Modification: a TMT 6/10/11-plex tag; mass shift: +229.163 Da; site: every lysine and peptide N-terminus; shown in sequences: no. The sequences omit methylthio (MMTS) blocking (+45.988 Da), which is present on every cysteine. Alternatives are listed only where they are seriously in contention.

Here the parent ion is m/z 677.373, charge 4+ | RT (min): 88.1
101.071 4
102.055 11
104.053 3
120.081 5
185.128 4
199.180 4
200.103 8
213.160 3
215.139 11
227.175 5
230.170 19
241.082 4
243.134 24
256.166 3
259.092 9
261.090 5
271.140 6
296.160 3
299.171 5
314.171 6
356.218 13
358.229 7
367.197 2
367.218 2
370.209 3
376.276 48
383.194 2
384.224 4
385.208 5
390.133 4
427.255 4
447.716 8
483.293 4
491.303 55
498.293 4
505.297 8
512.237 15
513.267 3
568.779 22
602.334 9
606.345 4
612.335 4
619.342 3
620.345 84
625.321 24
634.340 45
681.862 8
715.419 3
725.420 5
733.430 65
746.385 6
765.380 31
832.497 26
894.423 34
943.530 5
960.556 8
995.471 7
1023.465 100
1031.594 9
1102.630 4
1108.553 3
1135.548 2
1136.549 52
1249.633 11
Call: QFEMEELILELAAQVLEDK, 99%
Modified residues: only the fixed ones | Bonds covered: 16 of 18 | Measured neutral mass: 2705.463 Da | Order taken from the database: L9-L11
Matched peaks:
1023.465: b6
620.345: y3
733.430: y4
491.303: y2
1136.549: b7
376.276: y1
634.340: b3
894.423: b5
765.380: b4
832.497: y5
243.134: internal-EL
230.170: cleaved tag
356.218: internal-ELI
102.055: imm E
1249.633: b8
215.139: internal-EL-CO
602.334: y3-H2O
259.092: internal-EE
1031.594: y7
200.103: internal-AQ
505.297: b2
960.556: y6
358.229: b1
995.471: a6
271.140: internal-AAQ
314.171: internal-ELA
943.530: y6-NH3
385.208: internal-ELAA
227.175: internal-LI
120.081: imm F
299.171: internal-AQV
261.090: internal-EM
1102.630: y8
101.071: imm Q
427.255: internal-LELA
384.224: internal-LAAQ
199.180: internal-LI-CO
606.345: a3
390.133: internal-EME
241.082: internal-EE-H2O
185.128: internal-LA
370.209: internal-AAQV
715.419: y4-H2O
213.160: internal-VL
104.053: imm M
296.160: internal-ELA-H2O
256.166: internal-LAA
1108.553: a7
367.218: y4++

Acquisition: The sample was obtained from Mus musculus. Conditions of this sample: strain: C57BL/6J; material: quadriceps muscle; extract: TiO2 phosphopeptide enrichment (acetyl-lysine flow-through); sex: male; mixed groups: young, aged, aged + Corylin, pooled reference. The sample was digested using trypsin. These spectra were measured on Orbitrap Fusion Lumos.